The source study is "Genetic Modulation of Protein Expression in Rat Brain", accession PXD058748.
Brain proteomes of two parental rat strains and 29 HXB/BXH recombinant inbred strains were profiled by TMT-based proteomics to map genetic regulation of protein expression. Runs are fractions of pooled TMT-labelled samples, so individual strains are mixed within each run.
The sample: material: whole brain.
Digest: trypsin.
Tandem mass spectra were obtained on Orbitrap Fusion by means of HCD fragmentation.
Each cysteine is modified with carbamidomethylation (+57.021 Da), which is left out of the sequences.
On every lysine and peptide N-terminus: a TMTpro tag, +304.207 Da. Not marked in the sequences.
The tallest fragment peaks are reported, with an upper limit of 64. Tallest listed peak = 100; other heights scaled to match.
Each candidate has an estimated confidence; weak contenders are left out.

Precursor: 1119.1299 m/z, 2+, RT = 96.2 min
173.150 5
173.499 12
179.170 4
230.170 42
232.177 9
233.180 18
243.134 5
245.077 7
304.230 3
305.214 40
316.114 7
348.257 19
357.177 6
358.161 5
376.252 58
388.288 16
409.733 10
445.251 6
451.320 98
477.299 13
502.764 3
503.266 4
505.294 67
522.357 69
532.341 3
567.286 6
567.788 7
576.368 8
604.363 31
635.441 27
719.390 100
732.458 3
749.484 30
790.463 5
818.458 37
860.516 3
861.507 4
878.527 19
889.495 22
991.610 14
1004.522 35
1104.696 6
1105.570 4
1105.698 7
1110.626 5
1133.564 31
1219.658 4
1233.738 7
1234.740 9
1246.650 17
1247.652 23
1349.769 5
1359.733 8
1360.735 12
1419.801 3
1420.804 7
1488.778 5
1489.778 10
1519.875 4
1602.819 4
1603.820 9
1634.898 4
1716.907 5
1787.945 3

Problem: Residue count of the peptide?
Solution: A total of 15 residues.

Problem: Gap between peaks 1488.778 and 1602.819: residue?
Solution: Here the gap is 114.041, a match for asparagine (N) with its residue mass of 114.043.

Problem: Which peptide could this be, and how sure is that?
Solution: {"AEVDVADELLENLAK": 0.99}

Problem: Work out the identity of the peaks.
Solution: y1 = 451.320, y2 = 522.357, y3 = 635.441, y4 = 749.484, y5 = 878.527, y6 = 991.610, y7 = 1104.696, y8 = 1233.738, y10 = 1419.801, b1 = 376.252, b2 = 505.294, b3 = 604.363, b4 = 719.390, b5 = 818.458, b6 = 889.495, b7 = 1004.522, b8 = 1133.564, b9 = 1246.650, b10 = 1359.733, b11 = 1488.778, b12 = 1602.819, y4-NH3 = 732.458, y5-H2O = 860.516, y5-NH3 = 861.507, a1 = 348.257, a2 = 477.299, a3 = 576.368, a5 = 790.463, a8 = 1105.570, p-NH3++ = 1110.626, int. EL = 243.134, int. DE = 245.077, int. ADE = 316.114, int. LEN = 357.177, int. DEL = 358.161, cleaved tag = 305.214, y7 iso1 = 1105.698, y8 iso1 = 1234.740, b9 iso1 = 1247.652, b10 iso1 = 1360.735